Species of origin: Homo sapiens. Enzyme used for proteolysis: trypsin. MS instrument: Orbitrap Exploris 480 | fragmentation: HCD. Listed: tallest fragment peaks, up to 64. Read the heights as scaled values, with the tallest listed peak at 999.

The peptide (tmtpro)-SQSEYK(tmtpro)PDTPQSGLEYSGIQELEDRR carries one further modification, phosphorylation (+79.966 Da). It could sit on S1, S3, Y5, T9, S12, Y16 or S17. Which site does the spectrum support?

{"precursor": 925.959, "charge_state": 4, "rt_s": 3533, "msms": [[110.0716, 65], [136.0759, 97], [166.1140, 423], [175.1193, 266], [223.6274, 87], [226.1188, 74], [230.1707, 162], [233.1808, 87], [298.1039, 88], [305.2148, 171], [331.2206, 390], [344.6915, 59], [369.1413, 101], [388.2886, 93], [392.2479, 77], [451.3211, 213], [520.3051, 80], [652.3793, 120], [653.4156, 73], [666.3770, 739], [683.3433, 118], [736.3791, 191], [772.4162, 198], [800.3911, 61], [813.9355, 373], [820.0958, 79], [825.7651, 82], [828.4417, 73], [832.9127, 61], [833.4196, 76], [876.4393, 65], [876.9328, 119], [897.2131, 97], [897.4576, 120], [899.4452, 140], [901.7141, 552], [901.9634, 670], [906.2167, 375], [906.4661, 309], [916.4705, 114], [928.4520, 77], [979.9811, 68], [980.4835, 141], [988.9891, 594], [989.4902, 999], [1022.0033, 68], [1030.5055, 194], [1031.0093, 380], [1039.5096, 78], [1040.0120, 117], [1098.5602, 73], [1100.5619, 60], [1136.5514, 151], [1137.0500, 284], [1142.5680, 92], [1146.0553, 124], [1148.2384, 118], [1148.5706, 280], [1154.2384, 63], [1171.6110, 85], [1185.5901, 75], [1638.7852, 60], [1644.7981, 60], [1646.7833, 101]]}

T9 fits y15^2+ at 876.4393 and y17^2+ at 988.9891; the alternative, S12, fails to. Checked against b6^2+ at 666.3770, b8^2+ at 772.4162 and b5 at 899.4452: T9 fits, no fit for Y5. The modification must be on T9, not on S3, to fit b6^2+ at 666.3770, b4 at 736.3791 and b8^2+ at 772.4162. Assigned site T9: (tmtpro)-SQSEYK(tmtpro)PDT(ph)PQSGLEYSGIQELEDRR.

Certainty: very strong, 99%
Peak identities: 175.12: y1; 331.22: y2; 166.11: y2^2+; 223.63: y3^2+; 344.69: y5^2+; 683.34: y11^2+; 832.91: y14^2+; 876.44: y15^2+; 988.99: y17^2+; 392.25: b1; 520.31: b2; 736.38: b4; 899.45: b5; 666.38: b6^2+; 772.42: b8^2+; 800.39: y6-17; 928.45: y7-17; 1098.56: y9-17; 1185.59: y10-17; 979.98: y17-18^2+; 980.48: y17-17^2+; 1030.51: y18-98^2+; 1136.55: y20-98^2+; 813.94: b9-98^2+; 226.12: internal PQ; 136.08: imm Y; 305.21: tag ion; 833.42: y14^2+ iso1; 989.49: y17^2+ iso1; 1031.01: y18-98^2+ iso1; 1137.05: y20-98^2+ iso1